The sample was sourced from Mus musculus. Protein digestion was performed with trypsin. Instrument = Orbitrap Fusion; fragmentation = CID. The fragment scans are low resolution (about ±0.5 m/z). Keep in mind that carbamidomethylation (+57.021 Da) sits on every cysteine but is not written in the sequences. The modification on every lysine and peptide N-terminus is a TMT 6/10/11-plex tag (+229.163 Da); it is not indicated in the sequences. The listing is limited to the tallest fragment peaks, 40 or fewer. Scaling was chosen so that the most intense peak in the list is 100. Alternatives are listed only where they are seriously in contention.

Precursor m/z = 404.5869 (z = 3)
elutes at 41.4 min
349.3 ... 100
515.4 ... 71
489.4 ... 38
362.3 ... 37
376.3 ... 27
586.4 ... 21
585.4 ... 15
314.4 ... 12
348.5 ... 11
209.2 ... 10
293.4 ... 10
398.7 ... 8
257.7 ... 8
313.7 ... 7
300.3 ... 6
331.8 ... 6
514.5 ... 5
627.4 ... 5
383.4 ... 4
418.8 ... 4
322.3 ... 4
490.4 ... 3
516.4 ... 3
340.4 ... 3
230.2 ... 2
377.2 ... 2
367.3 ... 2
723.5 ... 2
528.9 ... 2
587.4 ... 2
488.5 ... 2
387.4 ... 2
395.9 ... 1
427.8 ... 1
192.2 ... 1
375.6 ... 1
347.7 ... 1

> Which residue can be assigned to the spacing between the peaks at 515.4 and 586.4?
Between the peaks lies a gap of 71.0, matching alanine (A), for which the residue mass is 71.0.

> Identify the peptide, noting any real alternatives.
- GLDAHLK | 98%

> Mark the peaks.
{"313.7": "y3++", "349.3": "y4++", "362.3": "b5++", "376.3": "y1+", "377.2": "y1+ isotope", "398.7": "parent-H2O+++", "418.8": "b6++", "489.4": "y2+", "490.4": "y2+ isotope", "515.4": "b3+", "516.4": "b3+ isotope", "586.4": "b4+", "587.4": "b4+ isotope", "723.5": "b5+"}

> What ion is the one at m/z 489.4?
Ion y2+ is the peak at m/z 489.4: the last 2 residues (LK), charge 1+.

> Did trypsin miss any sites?
Zero missed sites.

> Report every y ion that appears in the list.
y1, y2, y3 and y4.